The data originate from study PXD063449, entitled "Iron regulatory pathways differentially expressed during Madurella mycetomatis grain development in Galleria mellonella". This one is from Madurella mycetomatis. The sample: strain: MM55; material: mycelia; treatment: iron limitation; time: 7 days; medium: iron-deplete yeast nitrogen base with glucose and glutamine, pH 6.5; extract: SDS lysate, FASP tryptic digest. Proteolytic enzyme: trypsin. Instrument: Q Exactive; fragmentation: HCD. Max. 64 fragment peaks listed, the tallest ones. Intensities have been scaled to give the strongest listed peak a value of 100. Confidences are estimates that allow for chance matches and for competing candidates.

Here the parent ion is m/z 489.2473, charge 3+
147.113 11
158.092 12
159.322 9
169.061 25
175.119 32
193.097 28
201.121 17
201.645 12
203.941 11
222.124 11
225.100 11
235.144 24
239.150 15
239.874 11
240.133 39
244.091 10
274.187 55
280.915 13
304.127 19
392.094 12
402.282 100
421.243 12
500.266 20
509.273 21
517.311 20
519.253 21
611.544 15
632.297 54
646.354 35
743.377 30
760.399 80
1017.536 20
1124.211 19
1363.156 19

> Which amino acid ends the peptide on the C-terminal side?
That is lysine (K).

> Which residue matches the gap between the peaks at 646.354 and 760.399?
They sit 114.045 apart, and that matches asparagine (N) (residue mass 114.043).

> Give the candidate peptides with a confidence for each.
#1 EGYVEKNEDVRK, probability 0.99

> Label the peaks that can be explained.
147.113  y1
402.282  y3
201.645  y3++
517.311  y4
646.354  y5
760.399  y6
1017.536  y8
509.273  y8++
743.377  y6-NH3
500.266  y8-H2O++
169.061  b2-H2O

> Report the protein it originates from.
60S ribosomal protein L8 (MMYC01_206760, A0A175VVQ7), residues 211 to 222.

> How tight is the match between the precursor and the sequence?
Error in ppm: -0.5 (calculated m/z 489.2476).

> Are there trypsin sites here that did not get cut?
2 missed: after K6 and R11.

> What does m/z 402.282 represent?
The peak at m/z 402.282 is y3: the last 3 residues (VRK), charge 1+.